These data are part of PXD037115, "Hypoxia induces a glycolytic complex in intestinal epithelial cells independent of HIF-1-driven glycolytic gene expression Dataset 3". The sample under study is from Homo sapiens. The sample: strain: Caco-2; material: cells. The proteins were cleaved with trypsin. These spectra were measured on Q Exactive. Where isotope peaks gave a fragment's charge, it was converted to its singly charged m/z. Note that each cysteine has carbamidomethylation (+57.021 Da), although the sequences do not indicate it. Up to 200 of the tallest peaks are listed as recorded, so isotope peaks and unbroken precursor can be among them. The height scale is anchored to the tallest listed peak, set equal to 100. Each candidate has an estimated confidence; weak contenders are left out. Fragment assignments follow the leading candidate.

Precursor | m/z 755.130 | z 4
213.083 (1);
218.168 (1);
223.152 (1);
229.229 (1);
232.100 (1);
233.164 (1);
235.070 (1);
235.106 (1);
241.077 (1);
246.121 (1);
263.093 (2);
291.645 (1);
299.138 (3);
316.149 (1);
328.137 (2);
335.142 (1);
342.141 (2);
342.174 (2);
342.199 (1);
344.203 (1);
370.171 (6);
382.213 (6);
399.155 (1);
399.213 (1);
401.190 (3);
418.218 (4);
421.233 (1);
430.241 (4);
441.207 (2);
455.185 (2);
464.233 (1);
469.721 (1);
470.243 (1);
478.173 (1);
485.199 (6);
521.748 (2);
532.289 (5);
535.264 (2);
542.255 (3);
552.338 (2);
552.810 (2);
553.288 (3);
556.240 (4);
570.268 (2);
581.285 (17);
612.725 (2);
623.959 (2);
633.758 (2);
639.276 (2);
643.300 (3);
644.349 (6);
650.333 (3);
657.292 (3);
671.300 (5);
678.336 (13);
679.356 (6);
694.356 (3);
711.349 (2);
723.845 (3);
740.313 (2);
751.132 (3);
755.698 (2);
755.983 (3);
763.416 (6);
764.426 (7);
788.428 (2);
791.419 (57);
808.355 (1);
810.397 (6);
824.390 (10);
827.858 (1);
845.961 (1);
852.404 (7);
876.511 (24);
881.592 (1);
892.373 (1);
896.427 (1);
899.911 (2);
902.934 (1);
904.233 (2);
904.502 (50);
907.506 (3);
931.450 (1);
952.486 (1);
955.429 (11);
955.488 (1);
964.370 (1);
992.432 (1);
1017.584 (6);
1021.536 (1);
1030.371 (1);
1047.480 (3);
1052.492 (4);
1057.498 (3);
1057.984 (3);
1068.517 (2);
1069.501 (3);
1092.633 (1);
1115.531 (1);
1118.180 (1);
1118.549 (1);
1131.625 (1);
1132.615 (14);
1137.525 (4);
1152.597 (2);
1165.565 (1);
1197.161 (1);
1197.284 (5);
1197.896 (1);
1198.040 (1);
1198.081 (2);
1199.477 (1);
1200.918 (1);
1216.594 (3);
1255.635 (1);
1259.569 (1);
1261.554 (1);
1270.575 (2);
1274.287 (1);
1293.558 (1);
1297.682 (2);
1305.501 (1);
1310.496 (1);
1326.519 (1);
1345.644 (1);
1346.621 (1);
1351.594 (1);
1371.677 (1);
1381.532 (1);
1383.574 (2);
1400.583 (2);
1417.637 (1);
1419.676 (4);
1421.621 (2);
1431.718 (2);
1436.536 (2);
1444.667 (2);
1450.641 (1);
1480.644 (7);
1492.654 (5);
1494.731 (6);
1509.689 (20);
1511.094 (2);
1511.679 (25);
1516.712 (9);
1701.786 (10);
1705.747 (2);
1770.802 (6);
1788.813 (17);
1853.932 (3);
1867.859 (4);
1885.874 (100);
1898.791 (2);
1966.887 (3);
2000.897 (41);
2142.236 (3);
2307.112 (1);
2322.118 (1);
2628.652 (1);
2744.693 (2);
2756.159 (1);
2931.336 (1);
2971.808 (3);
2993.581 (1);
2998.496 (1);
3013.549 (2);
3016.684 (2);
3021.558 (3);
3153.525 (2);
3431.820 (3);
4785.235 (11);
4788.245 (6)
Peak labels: y16 at 1885.874 | b6 at 791.419 | b7 at 904.502 | y17 at 2000.897 | a7 at 876.511 | y15 at 1788.813 | b4 at 581.285 | b9 at 1132.615 | b5 at 678.336 | y7 at 955.429 | y14 at 1701.786 | y6 at 824.390 | y12 at 1516.712 | y15-18 at 1770.802 | int(PSGQ) at 370.171 | b8 at 1017.584 | y16-18 at 1867.859 | b3 at 418.218 | y18^2+ at 1057.498 | b3-17 at 401.190 | int(PSGQAT) at 542.255 | a4 at 553.288 | b11-17^2+ at 650.333 | int(PLIID) at 552.338 | int(PSGQA) at 441.207 | y8 at 1068.517 | int(IID) at 342.199 | y17-17^2+ at 992.432
First choice: FNRYPLIIDPSGQATEFIMNEYKDR - firm, 99%
Modified residues: none
Theoretical neutral mass: 3016.4753 Da
Explained intensity: 54%
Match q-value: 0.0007
Source protein: Cytoplasmic dynein 1 heavy chain 1 (DYNC1H1, Q14204)
Species: Homo sapiens